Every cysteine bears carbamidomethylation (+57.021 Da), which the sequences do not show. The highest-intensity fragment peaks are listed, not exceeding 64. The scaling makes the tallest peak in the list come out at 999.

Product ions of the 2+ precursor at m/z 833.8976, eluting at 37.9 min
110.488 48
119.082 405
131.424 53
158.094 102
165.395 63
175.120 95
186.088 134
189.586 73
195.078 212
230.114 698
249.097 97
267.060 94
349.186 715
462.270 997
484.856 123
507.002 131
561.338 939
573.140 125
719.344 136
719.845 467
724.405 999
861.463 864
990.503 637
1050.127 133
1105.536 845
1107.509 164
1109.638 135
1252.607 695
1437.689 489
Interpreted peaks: 158.094 y1-NH3, 175.120 y1, 186.088 internal QG, 230.114 b2, 349.186 y3, 462.270 y4, 561.338 y5, 719.344 y12^2+, 724.405 y6, 861.463 y7, 990.503 y8, 1105.536 y9, 1252.607 y10, 1437.689 y12
Best hit: TQGQFDEHYVLSSR (0.99)
Monoisotopic mass: 1665.7747 Da | Error: +3.6 ppm | Bond coverage: 10 of 13 | Protein: Creatine kinase S-type, mitochondrial (CKMT2, P17540) | Location: 151-164 | Species: Homo sapiens | Neutral mass: 1665.781 Da | Order taken from the database: T1-Q2, G3-Q4

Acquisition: Sample organism: Homo sapiens. These are HCD spectra.